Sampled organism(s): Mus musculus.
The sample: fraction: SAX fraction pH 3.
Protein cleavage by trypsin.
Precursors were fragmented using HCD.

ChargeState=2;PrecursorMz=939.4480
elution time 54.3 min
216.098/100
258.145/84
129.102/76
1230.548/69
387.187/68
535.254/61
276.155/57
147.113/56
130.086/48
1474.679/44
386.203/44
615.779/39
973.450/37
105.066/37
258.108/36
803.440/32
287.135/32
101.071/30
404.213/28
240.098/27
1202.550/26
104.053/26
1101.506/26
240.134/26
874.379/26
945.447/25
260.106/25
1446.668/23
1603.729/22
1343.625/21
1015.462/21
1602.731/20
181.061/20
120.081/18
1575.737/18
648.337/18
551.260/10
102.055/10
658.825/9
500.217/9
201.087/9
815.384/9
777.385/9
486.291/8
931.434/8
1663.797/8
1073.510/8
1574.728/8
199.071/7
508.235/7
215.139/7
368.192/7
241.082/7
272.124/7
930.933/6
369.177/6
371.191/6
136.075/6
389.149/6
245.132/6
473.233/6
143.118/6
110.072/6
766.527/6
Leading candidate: SQAEAC[+57.0215]RAVQEIMQEK (0.98)
Formula: C75H128N24O28S2
Theoretical neutral mass: 1876.8771 Da
Share of listed intensity explained: 79%
Bonds covered: 10 of 15
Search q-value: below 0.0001
Source protein: Trifunctional purine biosynthetic protein adenosine-3 (Gart, Q64737)
Position in protein: 163-178
Neutral mass: 1876.881 Da
Residues whose order the peaks leave open: S1-Q2, E4-A8
Ion assignments:
216.098/100 b2+
258.145/84 y2-H2O+
129.102/76 y1-H2O+
1230.548/69 b11+
387.187/68 y3-NH3+
535.254/61 y4+
276.155/57 y2+
147.113/56 y1+
130.086/48 y1-NH3+
1474.679/44 b13+
386.203/44 y3-H2O+
615.779/39 b11++
973.450/37 b9+
105.066/37 n/a
258.108/36 QE internal
803.440/32 n/a
287.135/32 b3+
101.071/30 imm Q
404.213/28 y3+
240.098/27 QE-H2O internal
1202.550/26 a11+
104.053/26 imm M
1101.506/26 b10+
240.134/26 n/a
874.379/26 b8+
945.447/25 n/a
260.106/25 MQ internal
1446.668/23 n/a
1603.729/22 b14+ isotope
1343.625/21 b12+
1015.462/21 n/a
1602.731/20 b14+
181.061/20 n/a
120.081/18 n/a
1575.737/18 n/a
648.337/18 y5+
551.260/10 b10++
102.055/10 imm E
658.825/9 n/a
500.217/9 n/a
201.087/9 AE internal
815.384/9 n/a
777.385/9 y6+
486.291/8 n/a
931.434/8 prec-NH3++ isotope
1663.797/8 n/a
1073.510/8 a10+
1574.728/8 y13-NH3+
199.071/7 b2-NH3+
508.235/7 n/a
215.139/7 n/a
368.192/7 n/a
241.082/7 n/a
272.124/7 AEA internal
930.933/6 prec-NH3++
369.177/6 n/a
371.191/6 QEI internal
136.075/6 n/a
389.149/6 MQE internal
245.132/6 IM internal
473.233/6 n/a
143.118/6 n/a
110.072/6 n/a
766.527/6 n/a